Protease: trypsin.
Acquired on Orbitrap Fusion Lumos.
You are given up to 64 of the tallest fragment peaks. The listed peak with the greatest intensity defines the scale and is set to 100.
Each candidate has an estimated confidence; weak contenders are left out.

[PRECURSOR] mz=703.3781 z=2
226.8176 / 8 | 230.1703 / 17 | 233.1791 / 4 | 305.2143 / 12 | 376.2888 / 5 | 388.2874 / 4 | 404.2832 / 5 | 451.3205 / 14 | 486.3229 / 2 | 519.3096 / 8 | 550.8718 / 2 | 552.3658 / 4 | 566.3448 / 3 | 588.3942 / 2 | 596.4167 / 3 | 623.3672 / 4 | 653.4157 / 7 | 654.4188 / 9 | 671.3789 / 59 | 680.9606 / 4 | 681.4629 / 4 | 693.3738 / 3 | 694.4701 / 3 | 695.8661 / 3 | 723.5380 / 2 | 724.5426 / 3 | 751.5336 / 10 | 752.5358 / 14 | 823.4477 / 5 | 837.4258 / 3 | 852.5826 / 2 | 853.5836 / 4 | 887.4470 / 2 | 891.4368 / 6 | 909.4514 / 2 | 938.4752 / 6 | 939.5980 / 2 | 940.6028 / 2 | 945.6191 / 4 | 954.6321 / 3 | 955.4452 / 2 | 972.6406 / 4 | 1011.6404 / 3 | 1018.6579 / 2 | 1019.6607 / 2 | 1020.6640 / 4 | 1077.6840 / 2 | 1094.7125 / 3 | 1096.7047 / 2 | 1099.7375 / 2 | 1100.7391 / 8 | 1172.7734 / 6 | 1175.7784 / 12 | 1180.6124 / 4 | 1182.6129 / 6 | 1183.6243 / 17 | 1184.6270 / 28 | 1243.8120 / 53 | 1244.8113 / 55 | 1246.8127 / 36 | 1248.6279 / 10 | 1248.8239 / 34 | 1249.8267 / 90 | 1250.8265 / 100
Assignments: y1+ = 451.3205, y2+ = 566.3448, y5+ = 887.4470, b1+ = 404.2832, b2+ = 519.3096, b4+ = 693.3738, b6+ = 955.4452, y5-CH4SO+ = 823.4477, y6-CH4SO+ = 938.4752, b6-CH4SO+ = 891.4368, a1+ = 376.2888, precursor-CH4SO++ = 671.3789, cleaved tag = 305.2143
Peptide matches: {"[TMTpro]-VDSSM[Oxidation]N[Deamidated]K[TMTpro]": "55%"}
Neutral mass: 1404.742 Da